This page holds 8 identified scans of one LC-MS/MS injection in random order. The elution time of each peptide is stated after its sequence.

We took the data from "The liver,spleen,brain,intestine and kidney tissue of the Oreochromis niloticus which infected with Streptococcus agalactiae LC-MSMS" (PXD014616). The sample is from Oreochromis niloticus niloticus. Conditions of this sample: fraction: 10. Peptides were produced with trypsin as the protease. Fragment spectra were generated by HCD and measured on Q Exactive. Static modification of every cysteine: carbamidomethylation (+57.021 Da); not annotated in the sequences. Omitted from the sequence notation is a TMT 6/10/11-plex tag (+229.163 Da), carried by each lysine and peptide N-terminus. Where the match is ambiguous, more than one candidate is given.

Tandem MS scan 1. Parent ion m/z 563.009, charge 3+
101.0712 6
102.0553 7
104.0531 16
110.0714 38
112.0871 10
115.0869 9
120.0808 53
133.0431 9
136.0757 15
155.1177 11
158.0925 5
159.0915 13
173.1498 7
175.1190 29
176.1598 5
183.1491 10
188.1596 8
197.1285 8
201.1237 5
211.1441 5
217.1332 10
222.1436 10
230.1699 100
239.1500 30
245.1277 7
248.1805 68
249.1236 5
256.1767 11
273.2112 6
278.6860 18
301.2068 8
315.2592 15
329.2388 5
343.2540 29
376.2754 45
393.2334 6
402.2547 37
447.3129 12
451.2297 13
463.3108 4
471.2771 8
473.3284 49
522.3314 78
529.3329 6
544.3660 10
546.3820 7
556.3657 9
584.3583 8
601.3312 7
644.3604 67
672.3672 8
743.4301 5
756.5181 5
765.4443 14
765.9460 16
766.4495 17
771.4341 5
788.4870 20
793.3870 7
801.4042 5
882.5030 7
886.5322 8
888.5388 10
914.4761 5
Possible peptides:
1. IWDVRPFAPK 99%
Ion assignments: 112.0871 immonium R-NH3; 120.0808 immonium F; 159.0915 immonium W; 230.1699 intact tag; 315.2592 a1; 343.2540 b1; 376.2754 y1; 473.3284 y2; 522.3314 y7(2+); 529.3329 b2; 544.3660 y3; 644.3604 b3; 743.4301 b4; 788.4870 y5; 882.5030 b5-NH3
Eluted at 67.5 min

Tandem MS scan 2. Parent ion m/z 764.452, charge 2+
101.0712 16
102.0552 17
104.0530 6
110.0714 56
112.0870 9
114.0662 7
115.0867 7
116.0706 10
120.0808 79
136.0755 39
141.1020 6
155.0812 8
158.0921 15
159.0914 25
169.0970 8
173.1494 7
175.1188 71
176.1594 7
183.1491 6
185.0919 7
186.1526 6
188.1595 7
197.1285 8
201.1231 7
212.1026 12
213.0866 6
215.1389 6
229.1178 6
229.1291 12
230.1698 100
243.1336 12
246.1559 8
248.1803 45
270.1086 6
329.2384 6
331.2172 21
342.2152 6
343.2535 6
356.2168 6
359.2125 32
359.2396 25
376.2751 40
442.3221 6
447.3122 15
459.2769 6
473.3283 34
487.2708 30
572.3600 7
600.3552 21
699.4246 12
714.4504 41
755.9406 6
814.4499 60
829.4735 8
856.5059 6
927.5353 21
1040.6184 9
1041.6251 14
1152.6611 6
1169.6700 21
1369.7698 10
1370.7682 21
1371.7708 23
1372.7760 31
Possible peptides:
1. EQLVDILELAR 99%
Ion assignments: 101.0712 immonium Q; 102.0552 immonium E; 112.0870 immonium R-NH3; 158.0921 y1-NH3; 175.1188 y1; 229.1291 y2-NH3; 230.1698 intact tag; 246.1559 y2; 331.2172 a1; 342.2152 y3-NH3; 356.2168 int. ILE; 359.2125 b1; 359.2396 y3; 459.2769 a2; 487.2708 b2; 572.3600 a3; 600.3552 b3; 699.4246 b4; 714.4504 y6; 755.9406 parent-NH3(2+); 814.4499 b5; 829.4735 y7; 927.5353 b6; 1040.6184 b7; 1041.6251 y9; 1152.6611 y10-NH3; 1169.6700 b8
Eluted at 86.6 min

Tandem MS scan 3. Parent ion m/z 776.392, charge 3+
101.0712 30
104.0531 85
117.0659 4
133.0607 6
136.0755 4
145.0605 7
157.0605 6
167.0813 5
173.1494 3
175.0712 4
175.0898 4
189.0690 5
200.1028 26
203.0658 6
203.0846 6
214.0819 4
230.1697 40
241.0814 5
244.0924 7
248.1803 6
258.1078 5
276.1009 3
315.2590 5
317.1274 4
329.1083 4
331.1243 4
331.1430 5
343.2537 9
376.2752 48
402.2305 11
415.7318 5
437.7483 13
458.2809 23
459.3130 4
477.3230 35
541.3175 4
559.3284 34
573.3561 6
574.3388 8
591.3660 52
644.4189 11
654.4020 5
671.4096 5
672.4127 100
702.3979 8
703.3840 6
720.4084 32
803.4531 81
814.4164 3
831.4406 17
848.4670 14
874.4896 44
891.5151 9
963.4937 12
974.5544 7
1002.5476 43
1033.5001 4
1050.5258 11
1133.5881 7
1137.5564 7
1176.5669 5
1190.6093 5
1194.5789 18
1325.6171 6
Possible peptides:
1. IDTLMAQMGSSDQENTK 99%
Ion assignments: 101.0712 immonium Q; 104.0531 immonium M; 117.0659 int. GS-CO; 145.0605 int. GS; 157.0605 int. SS-H2O; 175.0712 int. SS; 175.0898 int. MA-CO; 189.0690 int. MG; 200.1028 int. AQ; 203.0658 int. SD; 203.0846 int. MA; 230.1697 intact tag; 244.0924 int. DQ; 258.1078 int. QE; 276.1009 int. MGS; 315.2590 a1; 317.1274 int. QMG; 331.1243 int. SDQ; 331.1430 int. MAQ; 343.2537 b1; 376.2752 y1; 415.7318 y5-H2O(2+); 458.2809 b2; 459.3130 y2-H2O; 477.3230 y2; 541.3175 b3-H2O; 559.3284 b3; 573.3561 y3-H2O; 574.3388 y3-NH3; 591.3660 y3; 644.4189 a4; 654.4020 b4-H2O; 672.4127 b4; 702.3979 y4-H2O; 703.3840 y4-NH3; 720.4084 y4; 803.4531 b5; 831.4406 y5-NH3; 848.4670 y5; 874.4896 b6; 963.4937 y6; 974.5544 a7; 1002.5476 b7; 1033.5001 y7-NH3; 1050.5258 y7; 1133.5881 b8; 1137.5564 y8; 1176.5669 y9-H2O; 1190.6093 b9; 1194.5789 y9; 1325.6171 y10
Eluted at 73.4 min

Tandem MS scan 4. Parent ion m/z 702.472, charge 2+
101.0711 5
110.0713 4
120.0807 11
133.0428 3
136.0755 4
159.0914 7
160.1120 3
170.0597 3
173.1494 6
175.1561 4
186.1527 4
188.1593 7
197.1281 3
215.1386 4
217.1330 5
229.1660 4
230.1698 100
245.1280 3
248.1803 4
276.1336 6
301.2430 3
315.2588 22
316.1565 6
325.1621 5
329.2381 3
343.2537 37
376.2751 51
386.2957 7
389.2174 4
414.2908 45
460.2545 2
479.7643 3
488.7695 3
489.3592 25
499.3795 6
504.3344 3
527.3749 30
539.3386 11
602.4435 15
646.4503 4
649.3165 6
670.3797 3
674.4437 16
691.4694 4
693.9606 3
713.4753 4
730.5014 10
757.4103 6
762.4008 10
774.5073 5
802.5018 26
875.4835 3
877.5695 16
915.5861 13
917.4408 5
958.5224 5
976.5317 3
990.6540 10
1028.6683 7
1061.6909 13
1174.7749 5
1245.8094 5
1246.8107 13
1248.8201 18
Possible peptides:
1. LALFQILK 99%
Ion assignments: 101.0711 immonium Q; 120.0807 immonium F; 230.1698 intact tag; 276.1336 int. FQ; 315.2588 a1; 343.2537 b1; 376.2751 y1; 386.2957 a2; 389.2174 int. LFQ; 414.2908 b2; 460.2545 int. ALFQ; 489.3592 y2; 499.3795 a3; 527.3749 b3; 602.4435 y3; 646.4503 a4; 674.4437 b4; 693.9606 parent-NH3(2+); 713.4753 y4-NH3; 730.5014 y4; 774.5073 a5; 802.5018 b5; 877.5695 y5; 915.5861 b6; 990.6540 y6; 1028.6683 b7; 1061.6909 y7
Eluted at 87.5 min

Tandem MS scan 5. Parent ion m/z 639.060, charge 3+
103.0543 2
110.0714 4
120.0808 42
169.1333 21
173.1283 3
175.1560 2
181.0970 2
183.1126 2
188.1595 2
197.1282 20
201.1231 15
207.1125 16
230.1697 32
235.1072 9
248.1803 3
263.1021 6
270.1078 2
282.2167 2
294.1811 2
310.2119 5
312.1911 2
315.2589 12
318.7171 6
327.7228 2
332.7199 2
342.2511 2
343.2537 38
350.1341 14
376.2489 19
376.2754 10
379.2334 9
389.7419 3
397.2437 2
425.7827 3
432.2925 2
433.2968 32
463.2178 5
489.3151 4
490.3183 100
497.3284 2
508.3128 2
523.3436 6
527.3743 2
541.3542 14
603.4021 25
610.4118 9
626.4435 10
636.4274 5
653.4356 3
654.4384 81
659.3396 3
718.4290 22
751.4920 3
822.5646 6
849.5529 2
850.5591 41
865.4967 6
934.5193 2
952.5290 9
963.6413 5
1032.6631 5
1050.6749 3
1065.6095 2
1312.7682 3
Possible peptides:
1. IPTLPVISFDIGGK 99%
Ion assignments: 120.0808 immonium F; 169.1333 int. PV-CO; 173.1283 int. IS-CO; 183.1126 int. IS-H2O; 197.1282 int. PV; 201.1231 int. IS; 207.1125 int. SF-CO; 230.1697 intact tag; 235.1072 int. SF; 263.1021 int. FD; 294.1811 int. PTL-H2O; 310.2119 int. LPV; 312.1911 int. PTL; 315.2589 a1; 343.2537 b1; 350.1341 int. SFD; 376.2754 y1; 397.2437 int. PVIS; 433.2968 y2; 463.2178 int. ISFD; 490.3183 y3; 508.3128 int. PTLPV; 523.3436 b3-H2O; 541.3542 b3; 603.4021 y4; 626.4435 a4; 636.4274 b4-H2O; 654.4384 b4; 659.3396 int. PVISFD; 718.4290 y5; 751.4920 b5; 822.5646 a6; 850.5591 b6; 865.4967 y6; 934.5193 y7-H2O; 952.5290 y7; 963.6413 b7; 1032.6631 b8-H2O; 1050.6749 b8; 1065.6095 y8; 1312.7682 b10
Eluted at 88.9 min

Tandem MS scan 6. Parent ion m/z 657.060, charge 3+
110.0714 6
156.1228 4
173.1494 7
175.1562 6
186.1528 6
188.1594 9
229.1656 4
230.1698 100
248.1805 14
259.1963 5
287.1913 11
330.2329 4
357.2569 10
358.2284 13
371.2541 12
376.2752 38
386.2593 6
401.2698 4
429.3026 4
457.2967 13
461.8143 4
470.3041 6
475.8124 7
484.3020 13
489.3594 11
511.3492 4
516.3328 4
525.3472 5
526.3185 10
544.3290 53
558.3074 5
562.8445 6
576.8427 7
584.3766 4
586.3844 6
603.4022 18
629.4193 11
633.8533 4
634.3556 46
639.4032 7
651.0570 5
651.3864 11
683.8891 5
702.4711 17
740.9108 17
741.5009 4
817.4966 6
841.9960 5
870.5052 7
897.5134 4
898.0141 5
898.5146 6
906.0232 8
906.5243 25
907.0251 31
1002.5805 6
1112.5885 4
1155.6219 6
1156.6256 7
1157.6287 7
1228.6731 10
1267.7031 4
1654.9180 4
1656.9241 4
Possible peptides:
1. GPKPEGQDVNIK 99%
Ion assignments: 230.1698 intact tag; 259.1963 a1; 287.1913 b1; 371.2541 b3(2+); 376.2752 y1; 484.3020 b5(2+); 489.3594 y2; 576.8427 b7(2+); 603.4022 y3; 634.3556 b8(2+); 651.0570 parent-H2O(3+); 651.3864 parent-NH3(3+); 683.8891 b9(2+); 702.4711 y4; 740.9108 b10(2+); 741.5009 b3; 817.4966 y5; 841.9960 y11(2+); 1002.5805 y7; 1228.6731 y9; 1267.7031 b8
Eluted at 35.1 min

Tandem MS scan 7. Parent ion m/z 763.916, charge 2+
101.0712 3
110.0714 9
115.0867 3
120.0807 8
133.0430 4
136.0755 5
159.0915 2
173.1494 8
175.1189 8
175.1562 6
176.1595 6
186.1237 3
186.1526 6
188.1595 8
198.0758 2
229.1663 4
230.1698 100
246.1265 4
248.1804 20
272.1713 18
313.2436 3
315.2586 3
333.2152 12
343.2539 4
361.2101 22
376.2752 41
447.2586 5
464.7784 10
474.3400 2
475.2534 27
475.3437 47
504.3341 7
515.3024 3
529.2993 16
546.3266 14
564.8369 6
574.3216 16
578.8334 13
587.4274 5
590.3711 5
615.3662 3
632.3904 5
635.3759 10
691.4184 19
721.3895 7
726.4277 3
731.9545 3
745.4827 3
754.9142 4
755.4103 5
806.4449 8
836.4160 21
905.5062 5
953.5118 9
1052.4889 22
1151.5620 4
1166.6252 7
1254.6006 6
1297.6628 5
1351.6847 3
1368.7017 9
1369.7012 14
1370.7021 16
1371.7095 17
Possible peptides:
1. MNVFDTDVK 99%
Ion assignments: 120.0807 immonium F; 230.1698 intact tag; 333.2152 a1; 361.2101 b1; 376.2752 y1; 447.2586 a2; 475.2534 b2; 475.3437 y2; 546.3266 a3; 574.3216 b3; 590.3711 y3; 691.4184 y4; 721.3895 b4; 754.9142 parent-H2O(2+); 755.4103 parent-NH3(2+); 806.4449 y5; 836.4160 b5; 953.5118 y6; 1052.4889 b7; 1151.5620 b8; 1166.6252 y8
Eluted at 61.6 min

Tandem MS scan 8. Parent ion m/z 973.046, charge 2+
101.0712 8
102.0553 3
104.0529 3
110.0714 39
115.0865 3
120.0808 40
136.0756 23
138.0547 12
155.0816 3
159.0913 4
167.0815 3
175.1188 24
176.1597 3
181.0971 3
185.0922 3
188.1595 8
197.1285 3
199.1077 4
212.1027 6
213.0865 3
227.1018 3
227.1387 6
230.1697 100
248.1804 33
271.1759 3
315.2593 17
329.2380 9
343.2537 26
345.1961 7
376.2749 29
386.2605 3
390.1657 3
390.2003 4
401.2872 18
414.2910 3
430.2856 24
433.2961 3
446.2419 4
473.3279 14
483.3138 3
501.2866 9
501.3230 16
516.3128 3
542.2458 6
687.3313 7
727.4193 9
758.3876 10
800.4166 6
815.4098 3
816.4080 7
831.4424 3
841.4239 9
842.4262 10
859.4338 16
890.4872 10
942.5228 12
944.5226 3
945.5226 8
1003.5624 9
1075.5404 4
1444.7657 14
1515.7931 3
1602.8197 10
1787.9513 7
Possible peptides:
1. ISAPEYIPTVEDILR 99%
Ion assignments: 102.0553 immonium E; 136.0756 immonium Y; 175.1188 y1; 230.1697 intact tag; 271.1759 y2-NH3; 315.2593 a1; 343.2537 b1; 390.1657 int. PEY; 401.2872 y3; 430.2856 b2; 473.3279 a3; 483.3138 b3-H2O; 501.3230 b3; 516.3128 y4; 542.2458 int. PTVED; 727.4193 b5; 890.4872 b6; 942.5228 y8; 1003.5624 b7; 1444.7657 y12; 1515.7931 y13
Eluted at 87.0 min